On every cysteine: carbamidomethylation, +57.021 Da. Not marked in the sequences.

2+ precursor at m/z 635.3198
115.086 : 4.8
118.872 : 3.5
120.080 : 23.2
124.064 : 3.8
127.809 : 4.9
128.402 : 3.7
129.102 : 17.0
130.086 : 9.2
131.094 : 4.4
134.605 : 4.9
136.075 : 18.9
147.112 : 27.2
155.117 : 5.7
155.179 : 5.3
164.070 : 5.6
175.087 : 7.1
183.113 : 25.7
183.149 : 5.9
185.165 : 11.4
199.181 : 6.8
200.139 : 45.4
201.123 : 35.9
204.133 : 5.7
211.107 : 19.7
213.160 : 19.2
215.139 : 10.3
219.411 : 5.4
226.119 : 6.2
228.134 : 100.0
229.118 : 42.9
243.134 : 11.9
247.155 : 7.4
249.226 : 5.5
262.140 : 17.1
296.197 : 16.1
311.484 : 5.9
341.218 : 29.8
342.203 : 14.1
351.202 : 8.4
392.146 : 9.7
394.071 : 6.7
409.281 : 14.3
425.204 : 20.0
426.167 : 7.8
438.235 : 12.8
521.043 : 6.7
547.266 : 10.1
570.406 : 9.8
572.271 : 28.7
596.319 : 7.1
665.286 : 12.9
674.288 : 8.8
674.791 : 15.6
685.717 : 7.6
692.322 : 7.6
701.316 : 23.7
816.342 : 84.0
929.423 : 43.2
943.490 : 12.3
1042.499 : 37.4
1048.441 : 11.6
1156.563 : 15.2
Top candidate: LNLIN[Deamidated]EFYDK - 0.99
Modifications: deamidation on N5
Chemical formula: C59H88N12O19
Calculated monoisotopic mass: 1268.6289 Da
Error: -3.0 ppm
Bonds covered: 9 of 9
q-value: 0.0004
Precursor neutral mass: 1268.625 Da
Assignments: 147.112 [y1] | 262.140 [y2] | 425.204 [y3] | 572.271 [y4] | 701.316 [y5] | 816.342 [y6] | 929.423 [y7] | 1042.499 [y8] | 1156.563 [y9] | 228.134 [b2] | 341.218 [b3] | 129.102 [y1-H2O] | 130.086 [y1-NH3] | 211.107 [b2-NH3] | 200.139 [a2] | 201.123 [int(IN[Deamidated]-CO)] | 229.118 [int(IN[Deamidated])] | 342.203 [int(LIN[Deamidated])] | 392.146 [int(N[Deamidated]EF)] | 426.167 [int(FYD)] | 120.080 [F immonium] | 136.075 [Y immonium]

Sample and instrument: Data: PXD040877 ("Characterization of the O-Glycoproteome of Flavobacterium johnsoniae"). Sample species: Flavobacterium johnsoniae UW101. Recorded for this sample: strain: UW101; extract: SDS-PAGE gel bands, trypsin digest. Digestion: trypsin. For these measurements the instrument was Orbitrap Fusion Lumos.